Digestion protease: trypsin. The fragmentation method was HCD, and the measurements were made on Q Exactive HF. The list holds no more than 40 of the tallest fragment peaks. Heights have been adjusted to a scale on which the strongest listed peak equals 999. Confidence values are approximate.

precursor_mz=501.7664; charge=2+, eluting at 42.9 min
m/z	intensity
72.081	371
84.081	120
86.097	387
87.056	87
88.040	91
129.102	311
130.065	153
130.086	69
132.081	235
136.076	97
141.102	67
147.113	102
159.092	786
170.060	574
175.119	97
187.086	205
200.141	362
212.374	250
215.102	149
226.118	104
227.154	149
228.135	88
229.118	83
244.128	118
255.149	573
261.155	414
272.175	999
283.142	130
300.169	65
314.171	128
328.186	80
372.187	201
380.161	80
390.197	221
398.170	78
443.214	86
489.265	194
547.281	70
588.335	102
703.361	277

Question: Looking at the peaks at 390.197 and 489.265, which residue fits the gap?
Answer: The gap equals 99.068 and corresponds to valine (V), which has a residue mass of 99.068.

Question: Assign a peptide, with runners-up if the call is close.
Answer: WIDVVENK
Certainty: confident, 99%

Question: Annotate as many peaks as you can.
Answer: y1 at 147.113; y2 at 261.155; y3 at 390.197; y4 at 489.265; y5 at 588.335; y6 at 703.361; b2 at 300.169; y1-H2O at 129.102; y1-NH3 at 130.086; y2-NH3 at 244.128; y3-H2O at 372.187; a2 at 272.175; DV internal at 215.102; ID internal at 229.118; DVV internal at 314.171; IDV internal at 328.186; DVVE internal at 443.214; imm V at 72.081; imm K-NH3 at 84.081; imm L/I at 86.097; imm N at 87.056; imm D at 88.040; imm W at 159.092

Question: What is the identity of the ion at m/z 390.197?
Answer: m/z 390.197 is y3: the last 3 residues (ENK), charge 1+.

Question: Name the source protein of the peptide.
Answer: Oligopeptidase F (R53137_KAKDMLNK_01065, A0ABN9YU91), residues 366 to 373 (not unique: other genes encoding it, 1).

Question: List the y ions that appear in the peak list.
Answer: y1, y2, y3, y4, y5 and y6.